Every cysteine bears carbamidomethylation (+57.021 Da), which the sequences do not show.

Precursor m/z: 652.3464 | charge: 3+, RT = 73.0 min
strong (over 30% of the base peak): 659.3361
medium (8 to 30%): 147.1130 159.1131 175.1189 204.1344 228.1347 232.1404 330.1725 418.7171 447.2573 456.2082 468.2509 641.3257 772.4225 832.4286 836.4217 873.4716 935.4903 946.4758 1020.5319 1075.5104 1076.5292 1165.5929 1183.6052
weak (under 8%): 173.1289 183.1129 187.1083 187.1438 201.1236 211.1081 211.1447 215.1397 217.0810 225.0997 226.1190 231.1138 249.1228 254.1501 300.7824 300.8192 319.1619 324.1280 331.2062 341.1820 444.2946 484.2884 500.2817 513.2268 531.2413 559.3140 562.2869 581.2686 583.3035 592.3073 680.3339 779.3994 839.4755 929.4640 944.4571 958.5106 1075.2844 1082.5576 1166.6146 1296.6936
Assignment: KEGHEVVGVFTIPDKDGK
Confidence: 0.99
Elemental formula: C87H139N23O28; Monoisotopic mass: 1954.0160 Da; Intensity explained: 66%; Bonds covered: 13 of 17; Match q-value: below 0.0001; Stretches of unproven order: K1-E5
Peak annotations: y1 147.1130, y2-NH3 187.1083, TI-CO internal 187.1438, y2 204.1344, IP internal 211.1447, TI internal 215.1397, FT-H2O internal 231.1138, FT internal 249.1228, y3 319.1619, EGH internal 324.1280, y6²⁺ 330.1725, PDK internal 341.1820, b8²⁺ 418.7171, y4 447.2573, PDKD internal 456.2082, b9²⁺ 468.2509, PDKDG internal 513.2268, y5 562.2869, b5 581.2686, b11-H2O²⁺ 583.3035, b11²⁺ 592.3073, y6-H2O 641.3257, y6 659.3361, b6 680.3339, y7 772.4225, b7 779.3994, b8 836.4217, y8 873.4716, b9 935.4903, y9 1020.5319, b10 1082.5576, b11-H2O 1165.5929, b11 1183.6052, b12 1296.6936

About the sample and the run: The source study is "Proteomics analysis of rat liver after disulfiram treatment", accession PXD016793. Sampled organism(s): Rattus norvegicus. Recorded for this sample: strain: Sprague-Dawley; material: liver; treatment: none (standard diet alone); dose: 0 mg/kg body weight; medium: standard diet; time: 12 weeks. The enzyme used for digestion was trypsin. Data were collected with HCD fragmentation on Q Exactive.